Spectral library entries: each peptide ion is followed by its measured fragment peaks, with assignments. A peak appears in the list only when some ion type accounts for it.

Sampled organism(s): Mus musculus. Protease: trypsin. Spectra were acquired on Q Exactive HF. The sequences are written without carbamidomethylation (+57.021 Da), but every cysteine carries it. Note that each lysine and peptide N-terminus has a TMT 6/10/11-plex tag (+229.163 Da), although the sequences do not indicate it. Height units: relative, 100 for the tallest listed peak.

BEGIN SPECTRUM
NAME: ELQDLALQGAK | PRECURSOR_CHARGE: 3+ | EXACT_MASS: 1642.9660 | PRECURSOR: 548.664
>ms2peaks
101.072 11 [imm Q] / 102.056 9 [imm E] / 230.171 45 [tag ion] / 244.093 4 [int(QD)] / 359.213 5 [b1] / 376.277 30 [y1] / 447.314 15 [y2] / 472.299 6 [b2] / 504.336 64 [y3] / 600.356 14 [b3] /
615.367 20 [y4-NH3] / 632.393 22 [y4] / 715.384 100 [b4] / 745.475 5 [y5] / 828.467 28 [b5] / 899.507 32 [b6]
END SPECTRUM
How sure: 99%